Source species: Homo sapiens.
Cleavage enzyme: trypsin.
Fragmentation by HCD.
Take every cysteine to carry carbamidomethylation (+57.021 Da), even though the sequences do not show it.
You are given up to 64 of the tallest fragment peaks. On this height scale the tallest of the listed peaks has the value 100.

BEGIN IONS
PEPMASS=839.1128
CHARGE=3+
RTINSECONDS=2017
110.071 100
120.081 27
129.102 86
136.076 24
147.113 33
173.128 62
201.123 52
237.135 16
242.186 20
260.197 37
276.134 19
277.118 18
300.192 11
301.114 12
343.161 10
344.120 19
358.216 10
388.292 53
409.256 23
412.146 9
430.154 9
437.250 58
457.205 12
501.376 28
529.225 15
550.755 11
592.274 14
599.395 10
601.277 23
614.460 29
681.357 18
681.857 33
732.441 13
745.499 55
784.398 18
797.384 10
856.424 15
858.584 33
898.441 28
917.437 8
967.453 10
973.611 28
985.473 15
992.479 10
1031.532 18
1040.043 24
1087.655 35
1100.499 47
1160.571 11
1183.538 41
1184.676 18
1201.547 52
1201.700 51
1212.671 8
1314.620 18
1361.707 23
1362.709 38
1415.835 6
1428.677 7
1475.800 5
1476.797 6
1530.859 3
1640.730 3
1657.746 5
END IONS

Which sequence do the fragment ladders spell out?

From precursor m/z 839.1128 and charge 3+, the neutral mass comes to 2514.317 Da.

In the y series, reading runs from the C-terminus and begins at water plus a proton (19.018):
y1 147.113: +128.095 = K
y2 260.197: +113.084 = L/I
y3 388.292: +128.095 = K
y4 501.376: +113.084 = L/I
y5 614.460: +113.084 = L/I
y6 745.499: +131.039 = M
y7 858.584: +113.085 = L/I
y8 973.611: +115.027 = D
y9 1087.655: +114.044 = N
y10 1201.700: +114.045 = N
y12 1415.835: +214.135 = a gap (could be L/I + T, in either order)
y13 1530.859: +115.024 = tentatively D
Between the last y ion and the whole peptide (MH+): 984.46 = an unassigned stretch

From a start of one proton (1.007), the b ions read from the N-terminal end:
b2 201.123: +200.116 = a gap (could be L/I + S, or T + V, in either order)
b3 300.192: +99.069 = V
b4 437.250: +137.058 = H
b ion 784.398: +347.148 = an unassigned stretch
b ion 898.441: +114.043 = N
b ion 985.473: +87.032 = S
b ion 1100.499: +115.026 = tentatively D
b ion 1201.547: +101.048 = T
b ion 1314.620: +113.073 = L/I
b ion 1428.677: +114.057 = N
b ion 1657.746: +229.069 = a gap (could be D + N, in either order)

These singly charged ions give only part of the sequence: [200.116]VH[347.148]NS[115.026]TLNNDLMLLKLK. L stands for leucine or isoleucine, which have the same mass.

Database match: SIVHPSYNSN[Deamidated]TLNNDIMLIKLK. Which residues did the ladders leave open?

SI weighs 200.116, for the gap of 200.116.
PSY weighs 347.148, for the gap of 347.148.
N[Deamidated] weighs 115.027, for the gap of 115.026.
The whole peptide comes to 2514.315 Da, against 2514.317 measured.

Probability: 99%
Labelled peaks:
ion	m/z
H immonium	110.071
y1-H2O	129.102
Y immonium	136.076
y1	147.113
a2	173.128
b2	201.123
VH internal	237.135
y2-H2O	242.186
y2	260.197
b3	300.192
NDI internal	343.161
NND internal	344.120
IML internal	358.216
y3	388.292
a4	409.256
b4	437.250
LNND internal	457.205
y4	501.376
b10^2	550.755
b11-H2O^2	592.274
b11^2	601.277
y5	614.460
y6	745.499
b7	784.398
y7	858.584
b8	898.441
y8	973.611
b9	985.473
y18-NH3^2	1031.532
y18^2	1040.043
y9	1087.655
b10	1100.499
b11-H2O	1183.538
y10-NH3	1184.676
b11	1201.547
y10	1201.700
b12	1314.620
y12	1415.835
b13	1428.677
y13	1530.859
b15-NH3	1640.730
b15	1657.746